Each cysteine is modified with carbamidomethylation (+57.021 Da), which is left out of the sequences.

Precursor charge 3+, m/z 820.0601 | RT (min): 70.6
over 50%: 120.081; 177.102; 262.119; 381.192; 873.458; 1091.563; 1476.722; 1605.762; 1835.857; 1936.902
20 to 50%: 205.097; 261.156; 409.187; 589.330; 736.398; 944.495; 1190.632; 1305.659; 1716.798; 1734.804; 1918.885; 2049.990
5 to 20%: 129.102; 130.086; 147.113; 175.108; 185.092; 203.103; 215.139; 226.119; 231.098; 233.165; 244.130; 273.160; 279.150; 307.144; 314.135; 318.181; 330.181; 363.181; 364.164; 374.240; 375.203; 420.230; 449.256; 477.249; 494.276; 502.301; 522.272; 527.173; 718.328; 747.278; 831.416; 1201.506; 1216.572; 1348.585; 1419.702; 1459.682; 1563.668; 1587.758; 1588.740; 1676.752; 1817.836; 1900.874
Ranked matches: {"GFGFITTEEGNDVFAHFSQINK": "99%"}
Molecular formula: C112H160N28O35
Calculated monoisotopic mass: 2457.1601 Da
Precursor error: -0.7 ppm
Matched intensity: 87%
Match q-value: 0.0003
Observed mass: 2457.158 Da
Interpreted peaks:
1936.902	y17
1091.563	y9
120.081	imm. F
1476.722	y13
177.102	a2
262.119	b3
381.192	a4
1835.857	y16
873.458	y7
1605.762	y14
944.495	y8
205.097	b2
1734.804	y15
736.398	y6
1190.632	y10
261.156	y2
2049.990	y18
409.187	b4
1918.885	y17-H2O
589.330	y5
1305.659	y11
1716.798	y15-H2O
494.276	a5
129.102	y1-H2O
1419.702	y12
1587.758	y14-H2O
374.240	y3
147.113	y1
1817.836	y16-H2O
185.092	int TT-H2O
203.103	int TT
231.098	int TE
130.086	y1-NH3
215.139	int IT
318.181	int GFI
502.301	y4
244.130	y2-NH3
1588.740	y14-NH3
522.272	b5
175.108	int TT-CO

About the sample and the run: Proteins were digested with trypsin. Tandem mass spectra were obtained on Orbitrap Exploris 480.